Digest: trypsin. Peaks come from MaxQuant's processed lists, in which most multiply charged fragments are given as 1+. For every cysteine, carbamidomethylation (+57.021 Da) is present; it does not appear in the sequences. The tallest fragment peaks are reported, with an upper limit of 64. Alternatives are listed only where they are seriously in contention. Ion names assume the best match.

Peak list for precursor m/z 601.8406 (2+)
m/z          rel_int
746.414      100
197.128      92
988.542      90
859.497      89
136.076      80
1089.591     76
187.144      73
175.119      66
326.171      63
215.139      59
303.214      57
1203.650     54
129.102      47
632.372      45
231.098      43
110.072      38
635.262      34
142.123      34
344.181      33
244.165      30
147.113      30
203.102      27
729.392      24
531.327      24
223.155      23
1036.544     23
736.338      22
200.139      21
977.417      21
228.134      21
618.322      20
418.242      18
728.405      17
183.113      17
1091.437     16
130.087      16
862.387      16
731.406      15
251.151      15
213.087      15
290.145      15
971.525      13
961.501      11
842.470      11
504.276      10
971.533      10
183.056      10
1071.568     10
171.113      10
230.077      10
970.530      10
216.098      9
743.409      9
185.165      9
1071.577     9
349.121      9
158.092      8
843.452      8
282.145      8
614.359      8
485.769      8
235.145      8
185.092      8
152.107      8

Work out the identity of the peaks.
147.11: y1, 303.21: y2, 418.24: y3, 531.33: y4, 632.37: y5, 746.41: y6, 859.50: y7, 988.54: y8, 1089.59: y9, 215.14: b2, 344.18: b3, 129.10: y1-18, 130.09: y1-17, 614.36: y5-18, 728.41: y6-18, 729.39: y6-17, 842.47: y7-17, 970.53: y8-18, 971.53: y8-17, 485.77: y8-18^2+, 1071.58: y9-18, 197.13: b2-18, 326.17: b3-18, 187.14: a2, 200.14: int LN-28, 203.10: int TE-28, 213.09: int TE-18, 216.10: int NT, 228.13: int LN, 231.10: int TE, 971.53: y8-18 isotope

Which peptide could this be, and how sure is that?
ITELNTIDRK (very strong, 99%)

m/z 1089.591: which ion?
The signal at m/z 1089.591 corresponds to y9, namely the last 9 residues (TELNTIDRK), charge 1+.